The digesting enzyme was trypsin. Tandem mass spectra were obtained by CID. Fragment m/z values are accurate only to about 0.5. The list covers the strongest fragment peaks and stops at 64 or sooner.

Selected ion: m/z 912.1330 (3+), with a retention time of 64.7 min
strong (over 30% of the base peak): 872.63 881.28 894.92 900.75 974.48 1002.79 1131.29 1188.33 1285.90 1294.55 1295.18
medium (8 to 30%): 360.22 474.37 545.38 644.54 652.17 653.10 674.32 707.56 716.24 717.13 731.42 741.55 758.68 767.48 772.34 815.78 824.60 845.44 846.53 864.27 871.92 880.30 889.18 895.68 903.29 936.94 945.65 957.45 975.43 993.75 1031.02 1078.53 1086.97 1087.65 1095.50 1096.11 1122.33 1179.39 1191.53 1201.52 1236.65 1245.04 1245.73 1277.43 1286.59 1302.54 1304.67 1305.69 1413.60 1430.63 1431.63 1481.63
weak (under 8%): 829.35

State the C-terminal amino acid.
Lysine (K)

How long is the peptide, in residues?
Residues: 26.

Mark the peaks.
360.22 = y3 +NVK, 474.37 = y4 +N, 545.38 = y5 +A, 674.32 = y6 +E, 731.42 = y7 +G, 845.44 = y8 +N, 974.48 = y9 +E, 1087.65 = y10 +I, 1201.52 = y11 +N, 1302.54 = y12 +T, 1430.63 = y14 +GA, 772.34 = y15^2 +I, 829.35 = y16^2 +L, 1078.53 = b10, 1191.53 = b11 +L, 1304.67 = b12 +I, 653.10 = b12^2, 767.48 = b15^2 +GAT, 824.60 = b16^2 +N, 881.28 = b17^2 +I, 945.65 = b18^2 +E, 1002.79 = b19^2 +N, 1031.02 = b20^2 +G, 1095.50 = b21^2 +E, 1131.29 = b22^2 +A, 1188.33 = b23^2 +N, 1245.04 = b24^2 +N, 1294.55 = b25^2 +V, 957.45 = y9-NH3, 993.75 = b19-H2O^2, 1285.90 = b25-H2O^2, 846.53 = y8 M+1, 975.43 = y9 M+1, 1305.69 = b12 M+1, 1431.63 = y14 M+1

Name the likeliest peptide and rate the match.
GHLDNISNNLLIGATNIENGEANNVK
Conf.: confident, 99%
Alternatives: -

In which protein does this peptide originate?
Aconitate hydratase, mitochondrial (CGI_10020381, K1QMY1), residues 609 to 634; the same sequence is also encoded elsewhere (other genes: 6).

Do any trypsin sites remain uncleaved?
Missed sites: 0.